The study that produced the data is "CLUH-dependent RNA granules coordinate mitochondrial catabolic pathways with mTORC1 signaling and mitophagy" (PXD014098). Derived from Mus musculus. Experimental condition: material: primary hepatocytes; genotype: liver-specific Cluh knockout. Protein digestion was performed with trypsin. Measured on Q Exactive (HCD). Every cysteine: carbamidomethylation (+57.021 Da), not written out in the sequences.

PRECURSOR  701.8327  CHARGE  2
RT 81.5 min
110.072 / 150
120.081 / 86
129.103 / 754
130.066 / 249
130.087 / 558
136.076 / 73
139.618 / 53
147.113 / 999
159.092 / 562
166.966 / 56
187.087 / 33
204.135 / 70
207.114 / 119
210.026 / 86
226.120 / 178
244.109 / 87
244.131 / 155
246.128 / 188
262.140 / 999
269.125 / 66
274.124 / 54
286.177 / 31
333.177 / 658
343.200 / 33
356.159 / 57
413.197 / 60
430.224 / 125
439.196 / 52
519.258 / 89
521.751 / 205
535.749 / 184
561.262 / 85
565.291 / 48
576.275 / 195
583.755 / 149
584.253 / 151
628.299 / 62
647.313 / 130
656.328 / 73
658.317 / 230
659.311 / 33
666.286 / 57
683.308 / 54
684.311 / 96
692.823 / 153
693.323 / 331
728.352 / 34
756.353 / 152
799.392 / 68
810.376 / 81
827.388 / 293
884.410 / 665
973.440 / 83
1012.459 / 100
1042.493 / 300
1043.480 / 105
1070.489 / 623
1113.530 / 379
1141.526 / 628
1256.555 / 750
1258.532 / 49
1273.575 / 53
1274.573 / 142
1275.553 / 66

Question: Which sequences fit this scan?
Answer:
  CLRYYAGWADK (confidence 99%)

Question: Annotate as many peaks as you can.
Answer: 129.103 y1-H2O; 130.087 y1-NH3; 136.076 imm(Y); 147.113 y1; 159.092 imm(W); 244.109 GW internal; 244.131 y2-H2O; 246.128 a2; 262.140 y2; 274.124 b2; 333.177 y3; 413.197 b3-NH3; 430.224 b3; 519.258 y4; 535.749 b8²⁺; 576.275 y5; 647.313 y6; 692.823 precursor-H2O²⁺; 693.323 precursor-NH3²⁺; 728.352 a5; 756.353 b5; 799.392 a6; 810.376 y7; 827.388 b6; 884.410 b7; 973.440 y8; 1042.493 a8; 1070.489 b8; 1113.530 a9; 1141.526 b9; 1256.555 b10

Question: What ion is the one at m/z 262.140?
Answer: Identity of m/z 262.140: y2 - the last 2 residues (DK), charge 1+.

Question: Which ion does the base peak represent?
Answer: The ion observed at m/z 147.113 is y1. It represents the last residue (K), charge 1+.

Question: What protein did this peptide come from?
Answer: Aldehyde dehydrogenase, mitochondrial (Aldh2, P47738), residues 147 to 157.